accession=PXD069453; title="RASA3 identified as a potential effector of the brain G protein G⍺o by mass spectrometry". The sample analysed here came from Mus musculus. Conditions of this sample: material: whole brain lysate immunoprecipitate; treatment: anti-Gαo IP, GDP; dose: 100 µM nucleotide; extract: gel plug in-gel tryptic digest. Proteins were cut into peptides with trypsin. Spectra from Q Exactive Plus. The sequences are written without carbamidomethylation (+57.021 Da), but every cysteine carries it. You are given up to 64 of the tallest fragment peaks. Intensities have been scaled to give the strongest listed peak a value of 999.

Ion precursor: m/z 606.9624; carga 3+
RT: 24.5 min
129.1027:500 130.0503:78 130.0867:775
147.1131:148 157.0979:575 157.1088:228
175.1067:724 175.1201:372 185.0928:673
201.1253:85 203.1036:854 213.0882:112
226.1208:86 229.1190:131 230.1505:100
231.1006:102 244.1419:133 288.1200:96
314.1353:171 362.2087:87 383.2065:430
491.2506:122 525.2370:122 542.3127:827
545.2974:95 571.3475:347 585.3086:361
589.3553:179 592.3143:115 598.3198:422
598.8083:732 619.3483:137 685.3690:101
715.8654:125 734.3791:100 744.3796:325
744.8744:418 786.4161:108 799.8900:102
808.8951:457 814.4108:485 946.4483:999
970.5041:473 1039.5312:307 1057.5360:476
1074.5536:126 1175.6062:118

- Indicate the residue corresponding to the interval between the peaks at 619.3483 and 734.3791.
  Spacing 115.0308 -> aspartate (D), residue mass 115.0269.

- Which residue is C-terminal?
  The residue is lysine (K).

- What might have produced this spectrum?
    TTEGPSATKPDDKEQSK [99%]

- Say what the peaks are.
  129.1027  y1-H2O
130.0867  y1-NH3
147.1131  y1
175.1067  a2
185.0928  b2-H2O
203.1036  b2
213.0882  int(PD)
230.1505  int(TK)
231.1006  int(TE)
288.1200  int(TEG)
314.1353  b3-H2O
362.2087  y3
491.2506  y4
619.3483  y5
715.8654  y13++
734.3791  y6
744.3796  y14++
744.8744  y14++ M+1
799.8900  y15-H2O++
808.8951  y15++
946.4483  y8
970.5041  b10
1057.5360  y9-NH3
1074.5536  y9
1175.6062  y10

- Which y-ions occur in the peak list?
  y1, y3, y4, y5, y6, y8, y9, y10, y13, y14 and y15.

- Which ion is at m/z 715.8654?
  The ion at m/z 715.8654 is y13++, corresponding to the last 13 residues (PSATKPDDKEQSK), charge 2+.

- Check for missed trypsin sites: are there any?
  The peptide has 1, after K13.